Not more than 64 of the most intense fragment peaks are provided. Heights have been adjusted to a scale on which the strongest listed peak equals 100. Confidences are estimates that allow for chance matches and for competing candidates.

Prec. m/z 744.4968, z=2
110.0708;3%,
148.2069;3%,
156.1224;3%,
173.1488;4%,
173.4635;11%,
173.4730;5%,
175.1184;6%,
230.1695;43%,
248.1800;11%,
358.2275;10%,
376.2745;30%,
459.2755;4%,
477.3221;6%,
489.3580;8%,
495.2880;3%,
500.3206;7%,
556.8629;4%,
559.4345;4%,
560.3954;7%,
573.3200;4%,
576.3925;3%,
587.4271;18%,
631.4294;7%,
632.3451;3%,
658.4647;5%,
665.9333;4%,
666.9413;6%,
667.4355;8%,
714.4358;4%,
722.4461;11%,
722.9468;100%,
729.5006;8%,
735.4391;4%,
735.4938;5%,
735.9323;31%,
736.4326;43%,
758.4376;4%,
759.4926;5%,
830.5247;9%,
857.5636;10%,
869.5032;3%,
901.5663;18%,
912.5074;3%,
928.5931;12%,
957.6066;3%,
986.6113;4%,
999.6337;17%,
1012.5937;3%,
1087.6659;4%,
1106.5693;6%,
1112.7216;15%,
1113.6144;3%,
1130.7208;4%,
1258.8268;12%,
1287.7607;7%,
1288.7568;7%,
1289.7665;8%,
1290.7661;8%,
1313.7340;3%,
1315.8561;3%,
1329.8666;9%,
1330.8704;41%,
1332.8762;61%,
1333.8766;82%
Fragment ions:
376.2745: y1
489.3580: y2
560.3954: y3
631.4294: y4
759.4926: y5
830.5247: y6
901.5663: y7
587.4271: b1
658.4647: b2
729.5006: b3
857.5636: b4
928.5931: b5
999.6337: b6
500.3206: b6^2+
1112.7216: b7
556.8629: b7^2+
559.4345: a1
735.4938: parent-H2O^2+
230.1695: tag ion
Candidate peptides:
- (+229.16)-K(+229.16)AAQAALK(+229.16), probability 99%
Modified residues: a TMT 6/10/11-plex tag on the N-terminus, a TMT 6/10/11-plex tag on K1 and a TMT 6/10/11-plex tag on K8 | Elemental formula: C59[13C]12H125N14[15N]3O16 | Precursor mass error: -0.9 ppm | Cleavages seen: 7 of 7 | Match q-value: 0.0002 | Organism: Chaetomium thermophilum | Neutral mass: 1486.979 Da | Residues the ladder does not order: none

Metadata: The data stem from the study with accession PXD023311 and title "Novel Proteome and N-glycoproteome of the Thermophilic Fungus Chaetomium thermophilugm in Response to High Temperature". Source organism: Thermochaetoides thermophila. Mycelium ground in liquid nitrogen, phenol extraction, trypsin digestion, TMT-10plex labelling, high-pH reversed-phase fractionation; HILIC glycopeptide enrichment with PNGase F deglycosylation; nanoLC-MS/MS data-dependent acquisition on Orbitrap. Sample conditions: strain: CGMCC 3.17990; material: mycelium; medium: CCM medium; time: 3 days growth; temperature: 30, 50 and 55 °C mixed in one TMT set; fraction: 9. The proteins underwent trypsin digestion. MS2 spectra: HCD, acquired on Q Exactive Plus.